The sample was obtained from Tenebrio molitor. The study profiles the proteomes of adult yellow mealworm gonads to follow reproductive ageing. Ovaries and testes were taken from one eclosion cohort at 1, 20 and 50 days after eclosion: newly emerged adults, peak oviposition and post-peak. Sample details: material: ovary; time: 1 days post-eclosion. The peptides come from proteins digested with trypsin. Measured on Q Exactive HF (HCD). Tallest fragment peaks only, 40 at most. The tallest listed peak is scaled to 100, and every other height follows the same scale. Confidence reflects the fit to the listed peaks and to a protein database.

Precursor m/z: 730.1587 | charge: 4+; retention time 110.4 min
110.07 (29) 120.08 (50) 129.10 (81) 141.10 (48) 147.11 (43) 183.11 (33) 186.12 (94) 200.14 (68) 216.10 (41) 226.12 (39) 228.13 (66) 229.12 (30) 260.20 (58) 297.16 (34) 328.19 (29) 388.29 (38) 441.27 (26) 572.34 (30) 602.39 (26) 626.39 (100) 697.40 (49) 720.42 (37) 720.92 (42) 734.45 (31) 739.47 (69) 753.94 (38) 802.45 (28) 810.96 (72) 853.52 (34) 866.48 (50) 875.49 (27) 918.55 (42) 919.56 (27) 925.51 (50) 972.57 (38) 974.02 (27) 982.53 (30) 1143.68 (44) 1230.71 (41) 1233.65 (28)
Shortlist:
  [Carbamidomethyl]-KIVEVLNTNTQNLANHVQEIVDKLK (0.65)
  K[Carbamidomethyl]IVEVLNTNTQNLANHVQEIVDKLK (0.10)
  KIVE[Carbamidomethyl]VLNTNTQNLANHVQEIVDKLK (0.10)
Observed mass: 2916.606 Da
Fragment annotation for the first candidate: 110.07 -> imm H, 129.10 -> y1-H2O, 141.10 -> b2-H2O 2+, 147.11 -> y1, 186.12 -> b1, 200.14 -> int LN-CO, 216.10 -> int NT, 228.13 -> int LN, 229.12 -> int VE, 260.20 -> y2, 328.19 -> int VEV, 388.29 -> y3, 441.27 -> int IVEV, 602.39 -> y5, 626.39 -> b5, 697.40 -> y12 2+, 739.47 -> b6, 753.94 -> y13 2+, 802.45 -> y14-NH3 2+, 810.96 -> y14 2+, 853.52 -> b7, 866.48 -> y15-NH3 2+, 925.51 -> y16 2+, 972.57 -> y8, 974.02 -> y17-NH3 2+, 982.53 -> y17 2+